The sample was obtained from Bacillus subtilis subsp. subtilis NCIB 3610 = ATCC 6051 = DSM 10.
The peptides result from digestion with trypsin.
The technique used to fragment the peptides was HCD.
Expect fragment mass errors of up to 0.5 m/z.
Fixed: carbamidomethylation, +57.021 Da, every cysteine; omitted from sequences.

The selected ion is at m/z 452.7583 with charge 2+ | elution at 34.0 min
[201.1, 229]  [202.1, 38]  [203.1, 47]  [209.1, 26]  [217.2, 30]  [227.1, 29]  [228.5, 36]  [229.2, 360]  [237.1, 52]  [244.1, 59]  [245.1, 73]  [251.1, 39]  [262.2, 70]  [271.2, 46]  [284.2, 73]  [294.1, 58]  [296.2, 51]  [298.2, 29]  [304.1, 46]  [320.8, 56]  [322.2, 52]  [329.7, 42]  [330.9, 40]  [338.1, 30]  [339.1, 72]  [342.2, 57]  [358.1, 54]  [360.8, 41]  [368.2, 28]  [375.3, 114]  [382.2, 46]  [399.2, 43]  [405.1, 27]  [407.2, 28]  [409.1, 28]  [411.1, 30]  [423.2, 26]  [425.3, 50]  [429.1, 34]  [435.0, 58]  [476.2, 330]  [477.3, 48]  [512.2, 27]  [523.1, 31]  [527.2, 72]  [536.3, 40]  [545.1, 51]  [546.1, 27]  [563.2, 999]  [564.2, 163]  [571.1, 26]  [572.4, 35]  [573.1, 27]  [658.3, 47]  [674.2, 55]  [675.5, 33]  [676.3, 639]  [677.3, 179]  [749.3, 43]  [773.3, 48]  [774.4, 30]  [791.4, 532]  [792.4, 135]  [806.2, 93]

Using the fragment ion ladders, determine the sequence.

From precursor m/z 452.7583 and charge 2+, the neutral mass comes to 903.502 Da.

y ladder (C-terminus first), start = water + proton (19.018):
y2 262.2: +243.2 = a gap (could be D + K/Q, or E + N, or G + W, or R + S, in either order)
y3 375.3: +113.1 = L/I
y4 476.2: +100.9 = T
y5 563.2: +87.0 = S
y6 676.3: +113.1 = L/I
y7 791.4: +115.1 = D
Mass difference, last y ion to MH+: 113.1 = L/I

We read the b series from the N-terminus, starting from a proton (1.007):
b2 229.2: +228.2 = a gap (could be D + L/I, or E + V, or M + P, or N + N, in either order)
b3 342.2: +113.0 = L/I
b4 429.1: +86.9 = S

These steps get as far as LDLSTL(243.2 Da), leaving the gaps open. Read L as L or I.

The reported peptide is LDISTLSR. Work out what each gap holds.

243.2 Da is SR, whose residues add up to 243.133.
Its calculated mass is 903.503 Da, and the precursor gives 903.502.

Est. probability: 0.99
Fragment ions:
- 563.2: y5+
- 676.3: y6+
- 791.4: y7+
- 229.2: b2+
- 476.2: y4+
- 201.1: a2+
- 677.3: y6+ M+1
- 564.2: y5+ M+1
- 792.4: y7+ M+1
- 375.3: y3+
- 245.1: y2-NH3+
- 262.2: y2+
- 244.1: y2-H2O+
- 342.2: b3+
- 477.3: y4+ M+1
- 429.1: b4+
- 411.1: b4-H2O+
- 512.2: b5-H2O+